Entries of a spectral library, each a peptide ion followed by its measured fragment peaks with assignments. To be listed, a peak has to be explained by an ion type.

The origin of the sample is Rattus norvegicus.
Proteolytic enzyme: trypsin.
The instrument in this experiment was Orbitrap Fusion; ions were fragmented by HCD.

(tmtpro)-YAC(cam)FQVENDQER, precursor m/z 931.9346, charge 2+
120.0809,10% imm(F)
158.0925,7% y1-17
175.1190,68% y1
304.1614,8% y2
305.2146,42% tag ion
414.2097,11% y3-18
415.1941,6% y3-17
432.2202,100% y3
440.2828,23% a1
468.2777,44% b1
539.3146,26% b2
547.2480,6% y4
661.2894,27% y5
671.3514,7% a3
699.3451,22% b3
790.3317,8% y6
889.4005,7% y7
974.4724,16% b5
975.4741,17% b5 isotope
1164.5277,8% y9
1395.5928,8% y11
Conf.: almost certain, 99%